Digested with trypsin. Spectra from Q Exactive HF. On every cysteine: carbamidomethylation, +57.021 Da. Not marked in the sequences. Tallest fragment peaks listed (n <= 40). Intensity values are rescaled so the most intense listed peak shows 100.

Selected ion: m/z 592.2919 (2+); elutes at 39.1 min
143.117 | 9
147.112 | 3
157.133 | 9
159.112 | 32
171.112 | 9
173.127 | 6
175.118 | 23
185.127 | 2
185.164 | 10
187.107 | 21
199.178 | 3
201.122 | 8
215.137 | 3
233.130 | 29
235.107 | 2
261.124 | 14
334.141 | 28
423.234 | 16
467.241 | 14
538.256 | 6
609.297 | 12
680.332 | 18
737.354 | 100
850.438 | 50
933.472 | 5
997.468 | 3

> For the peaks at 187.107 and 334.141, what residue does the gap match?
The observed gap, 147.034, agrees with the residue mass of methionine (M) with oxidation, 147.035.

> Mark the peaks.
{"y1": 175.118, "y3": 423.234, "y4": 538.256, "y5": 609.297, "y6": 680.332, "y7": 737.354, "y8": 850.438, "y9": 997.468, "b2": 187.107, "b3": 334.141, "y9-64": 933.472, "a2": 159.112, "internal LG-28": 143.117, "internal LG": 171.112, "internal M(+15.99)L-28": 233.130, "internal M(+15.99)L": 261.124}

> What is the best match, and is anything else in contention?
{"SVM(+15.99)LGAADTFR": 0.99}